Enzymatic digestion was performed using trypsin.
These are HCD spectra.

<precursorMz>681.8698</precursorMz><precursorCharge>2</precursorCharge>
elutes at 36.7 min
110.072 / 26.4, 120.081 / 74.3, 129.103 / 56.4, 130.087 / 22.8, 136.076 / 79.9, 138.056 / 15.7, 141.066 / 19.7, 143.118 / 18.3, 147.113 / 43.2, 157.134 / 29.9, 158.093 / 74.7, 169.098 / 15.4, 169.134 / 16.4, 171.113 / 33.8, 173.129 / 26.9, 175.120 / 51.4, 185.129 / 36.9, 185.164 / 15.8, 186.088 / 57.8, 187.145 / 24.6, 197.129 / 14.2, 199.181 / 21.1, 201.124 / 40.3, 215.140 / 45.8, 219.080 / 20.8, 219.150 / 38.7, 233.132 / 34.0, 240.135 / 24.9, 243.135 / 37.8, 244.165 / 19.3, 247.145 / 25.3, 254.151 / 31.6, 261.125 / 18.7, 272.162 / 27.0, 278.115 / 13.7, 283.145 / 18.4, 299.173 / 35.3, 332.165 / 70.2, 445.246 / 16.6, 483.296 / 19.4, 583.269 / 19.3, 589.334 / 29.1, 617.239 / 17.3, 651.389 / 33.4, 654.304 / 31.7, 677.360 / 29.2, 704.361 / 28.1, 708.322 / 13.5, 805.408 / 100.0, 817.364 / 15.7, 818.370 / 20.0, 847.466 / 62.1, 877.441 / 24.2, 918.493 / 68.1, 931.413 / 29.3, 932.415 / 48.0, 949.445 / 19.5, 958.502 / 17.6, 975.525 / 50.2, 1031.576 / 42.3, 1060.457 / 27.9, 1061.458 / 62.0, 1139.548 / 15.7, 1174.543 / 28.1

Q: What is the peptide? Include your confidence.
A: LAM(ox)LLTDSQNIK
Confidence in the match: 0.95

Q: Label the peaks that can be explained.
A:
* 129.103 = y1-H2O+
* 130.087 = y1-NH3+
* 147.113 = y1+
* 157.134 = a2+
* 185.129 = b2+
* 332.165 = b3+
* 445.246 = b4+
* 589.334 = y5+
* 704.361 = y6+
* 805.408 = y7+
* 918.493 = y8+
* 1031.576 = y9+

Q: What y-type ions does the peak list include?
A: y1, y5, y6, y7, y8 and y9.

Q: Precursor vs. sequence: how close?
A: The calculated m/z is 681.8685, so the error is +1.9 ppm.

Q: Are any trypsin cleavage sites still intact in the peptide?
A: There are none.

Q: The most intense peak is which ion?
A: That's y7+ at m/z 805.408, in other words the last 7 residues (TDSQNIK), charge 1+.